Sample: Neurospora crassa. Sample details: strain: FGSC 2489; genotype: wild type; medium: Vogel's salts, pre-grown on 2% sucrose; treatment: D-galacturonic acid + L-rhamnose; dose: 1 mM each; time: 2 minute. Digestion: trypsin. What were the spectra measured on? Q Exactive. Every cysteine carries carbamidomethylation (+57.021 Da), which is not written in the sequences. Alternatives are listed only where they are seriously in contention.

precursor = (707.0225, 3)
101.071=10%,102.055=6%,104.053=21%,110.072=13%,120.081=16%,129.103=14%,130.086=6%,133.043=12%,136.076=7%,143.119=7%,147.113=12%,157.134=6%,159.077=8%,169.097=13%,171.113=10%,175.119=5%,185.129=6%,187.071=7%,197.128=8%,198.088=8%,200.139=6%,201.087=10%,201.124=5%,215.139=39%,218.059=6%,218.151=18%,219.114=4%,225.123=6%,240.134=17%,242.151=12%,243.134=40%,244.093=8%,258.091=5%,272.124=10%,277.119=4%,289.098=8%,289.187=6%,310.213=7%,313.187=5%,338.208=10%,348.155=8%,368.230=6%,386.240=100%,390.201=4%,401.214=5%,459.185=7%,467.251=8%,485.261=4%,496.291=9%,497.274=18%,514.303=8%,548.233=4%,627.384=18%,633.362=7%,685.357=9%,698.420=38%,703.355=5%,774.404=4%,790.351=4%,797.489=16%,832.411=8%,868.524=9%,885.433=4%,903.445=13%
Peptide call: ELIEFAEAMGCAVALQPAAK
Probability correct: 99%
Runners-up: none found
Chemical formula: C93H151N23O29S2
Monoisotopic mass: 2118.0489 Da
Species: Neurospora crassa
Precursor neutral mass: 2118.046 Da
Labelled peaks: 101.07 (Q immonium) | 102.06 (a1) | 104.05 (M immonium) | 120.08 (F immonium) | 129.10 (y1-H2O) | 130.09 (y1-NH3) | 133.04 (C(cam) immonium) | 143.12 (int AV-CO) | 147.11 (y1) | 157.13 (int AL-CO) | 169.10 (int PA) | 171.11 (int AV) | 185.13 (int AL) | 200.14 (y2-H2O) | 201.09 (int AE) | 201.12 (y2-NH3) | 215.14 (a2) | 218.06 (int GC) | 218.15 (y2) | 219.11 (int FA) | 225.12 (b2-H2O) | 240.13 (int PAA) | 242.15 (int LQ) | 243.13 (b2) | 272.12 (int AEA) | 277.12 (int EF) | 289.10 (int GCA) | 289.19 (y3) | 313.19 (int ALQ) | 338.21 (b3-H2O) | 348.16 (int EFA) | 368.23 (y4-H2O) | 386.24 (y4) | 390.20 (int IEF) | 467.25 (b4-H2O) | 485.26 (b4) | 497.27 (y5-NH3) | 514.30 (y5) | 627.38 (y6) | 685.36 (b6-H2O) | 698.42 (y7) | 797.49 (y8) | 832.41 (b7) | 868.52 (y9) | 885.43 (b8-H2O) | 903.45 (b8)